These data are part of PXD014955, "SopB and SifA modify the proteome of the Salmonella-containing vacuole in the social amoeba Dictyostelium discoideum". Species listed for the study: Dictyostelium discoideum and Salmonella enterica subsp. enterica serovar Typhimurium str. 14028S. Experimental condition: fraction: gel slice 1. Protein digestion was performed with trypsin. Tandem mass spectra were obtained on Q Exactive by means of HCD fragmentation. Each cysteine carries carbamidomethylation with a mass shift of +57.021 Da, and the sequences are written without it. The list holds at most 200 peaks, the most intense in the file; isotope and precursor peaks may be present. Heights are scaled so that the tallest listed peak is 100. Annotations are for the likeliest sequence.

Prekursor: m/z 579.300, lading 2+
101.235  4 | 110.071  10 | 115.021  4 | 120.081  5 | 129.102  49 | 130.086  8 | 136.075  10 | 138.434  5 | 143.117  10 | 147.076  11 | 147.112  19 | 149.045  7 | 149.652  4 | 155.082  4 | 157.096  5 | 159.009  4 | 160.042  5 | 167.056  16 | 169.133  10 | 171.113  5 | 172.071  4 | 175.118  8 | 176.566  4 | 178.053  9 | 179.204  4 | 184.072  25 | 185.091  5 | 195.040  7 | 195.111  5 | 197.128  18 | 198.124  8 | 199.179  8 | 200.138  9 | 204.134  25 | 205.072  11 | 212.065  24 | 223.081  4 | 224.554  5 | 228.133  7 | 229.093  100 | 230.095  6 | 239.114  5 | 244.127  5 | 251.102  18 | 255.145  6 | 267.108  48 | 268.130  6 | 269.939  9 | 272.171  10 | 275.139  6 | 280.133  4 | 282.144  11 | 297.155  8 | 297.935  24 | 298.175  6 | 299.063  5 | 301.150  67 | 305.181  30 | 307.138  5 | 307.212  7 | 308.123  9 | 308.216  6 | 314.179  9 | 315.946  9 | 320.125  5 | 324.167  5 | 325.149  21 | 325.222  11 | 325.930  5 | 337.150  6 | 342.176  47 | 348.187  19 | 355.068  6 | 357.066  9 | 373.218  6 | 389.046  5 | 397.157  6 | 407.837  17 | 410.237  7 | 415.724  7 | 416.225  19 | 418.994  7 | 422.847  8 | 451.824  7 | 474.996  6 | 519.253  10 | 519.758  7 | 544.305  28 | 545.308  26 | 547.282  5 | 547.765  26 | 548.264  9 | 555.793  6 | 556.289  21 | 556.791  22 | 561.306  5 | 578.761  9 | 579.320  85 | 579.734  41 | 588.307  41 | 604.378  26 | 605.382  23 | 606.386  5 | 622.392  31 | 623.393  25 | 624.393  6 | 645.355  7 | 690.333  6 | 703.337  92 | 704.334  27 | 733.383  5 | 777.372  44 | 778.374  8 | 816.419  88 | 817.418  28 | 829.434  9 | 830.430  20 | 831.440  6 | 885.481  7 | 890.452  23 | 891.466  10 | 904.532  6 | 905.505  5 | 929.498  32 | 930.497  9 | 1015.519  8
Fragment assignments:
y1: 175.118
y2: 272.171
y3: 373.218
y5: 588.307
y6: 703.337
y7: 816.419
y8: 929.498
b2: 229.093
b3: 342.176
y2-NH3: 255.145
b2-NH3: 212.065
b3-H2O: 324.167
b3-NH3: 325.149
a3: 314.179
b2 13C: 230.095
y6 13C: 704.334
y7 13C: 817.418
y8 13C: 930.497
Ranking:
1. NNLIDTNTPR (99%)
Modifications: none
Theoretical neutral mass: 1156.5836 Da
Explained intensity: 29%
Backbone bonds with an ion: 7 of 9
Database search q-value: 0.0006
Protein's organism: Dictyostelium discoideum
Residues the ladder does not order: T6-N7
Apparently also in the isolation window: KPVPVTPPSPSTPVSNK, charge 3, m/z 577.99; its peaks: y1 147.112, b3 325.222, y3 348.187, y5 544.305, b6 622.392, y6 645.355, y8 829.434